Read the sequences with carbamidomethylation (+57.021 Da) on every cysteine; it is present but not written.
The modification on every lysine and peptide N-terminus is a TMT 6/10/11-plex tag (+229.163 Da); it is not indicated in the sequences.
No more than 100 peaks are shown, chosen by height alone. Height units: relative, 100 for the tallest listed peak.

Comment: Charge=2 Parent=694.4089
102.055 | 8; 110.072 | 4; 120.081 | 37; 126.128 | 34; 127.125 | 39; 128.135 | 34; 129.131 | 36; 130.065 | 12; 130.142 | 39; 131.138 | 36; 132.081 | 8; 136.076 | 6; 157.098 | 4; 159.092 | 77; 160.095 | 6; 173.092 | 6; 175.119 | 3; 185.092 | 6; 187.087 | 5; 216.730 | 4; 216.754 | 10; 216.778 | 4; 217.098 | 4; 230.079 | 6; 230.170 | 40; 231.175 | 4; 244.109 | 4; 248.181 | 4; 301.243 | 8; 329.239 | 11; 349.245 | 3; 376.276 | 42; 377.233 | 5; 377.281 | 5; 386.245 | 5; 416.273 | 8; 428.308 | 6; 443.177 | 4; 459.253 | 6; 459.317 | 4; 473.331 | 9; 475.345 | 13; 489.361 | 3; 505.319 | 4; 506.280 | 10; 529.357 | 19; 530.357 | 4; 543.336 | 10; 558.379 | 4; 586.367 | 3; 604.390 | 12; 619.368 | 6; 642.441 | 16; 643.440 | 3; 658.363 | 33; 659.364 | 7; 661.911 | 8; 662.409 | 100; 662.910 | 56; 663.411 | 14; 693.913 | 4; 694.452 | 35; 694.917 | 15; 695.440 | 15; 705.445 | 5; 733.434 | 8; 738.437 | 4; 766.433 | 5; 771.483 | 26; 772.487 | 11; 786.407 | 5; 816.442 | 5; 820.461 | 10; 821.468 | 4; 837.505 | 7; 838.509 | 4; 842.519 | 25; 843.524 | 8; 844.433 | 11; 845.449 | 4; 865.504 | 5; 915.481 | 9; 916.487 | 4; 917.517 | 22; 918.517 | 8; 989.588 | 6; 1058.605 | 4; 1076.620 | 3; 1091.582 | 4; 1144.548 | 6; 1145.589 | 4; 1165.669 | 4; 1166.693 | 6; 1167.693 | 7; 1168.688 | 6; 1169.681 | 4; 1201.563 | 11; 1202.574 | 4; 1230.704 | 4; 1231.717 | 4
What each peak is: [(102.055, "Imm-E"), (120.081, "Imm-F"), (126.128, "reporter ion"), (127.125, "reporter ion"), (128.135, "reporter ion"), (129.131, "reporter ion"), (130.142, "reporter ion"), (131.138, "reporter ion"), (230.170, "whole tag"), (231.175, "whole tag iso1"), (349.245, "a1"), (376.276, "y1"), (377.233, "b1"), (377.281, "y1 iso1"), (459.317, "y2-CH4SO"), (506.280, "b2"), (558.379, "y3-CH4SO"), (619.368, "b3"), (662.409, "prec-CH4SO++"), (662.910, "prec-CH4SO++ iso1"), (663.411, "prec-CH4SO++ iso2"), (738.437, "a4"), (766.433, "b4"), (837.505, "a5"), (838.509, "a5 iso1"), (865.504, "b5")]
Matches:
1. FELFVM[Oxidation]K (high, 90%)
PTMs: oxidation on M6
Elemental formula: C61[13C]8H108N10[15N]2O15S
Calculated mass: 1386.7987 Da
Matched intensity: 46%
Backbone bonds with an ion: 6 of 6
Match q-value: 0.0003
Protein match: Lysine--tRNA ligase (Kars1, Q5XIM7)
Neutral mass: 1386.803 Da
Residues the ladder does not order: none

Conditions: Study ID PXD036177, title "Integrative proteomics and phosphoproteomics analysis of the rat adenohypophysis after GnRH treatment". This one is from Rattus norvegicus. Recorded for this sample: material: adenohypophysis; multiplexed conditions: negative control and GnRH (gonadorelin) treated. The protease here was trypsin. Data were collected with HCD fragmentation on Q Exactive HF.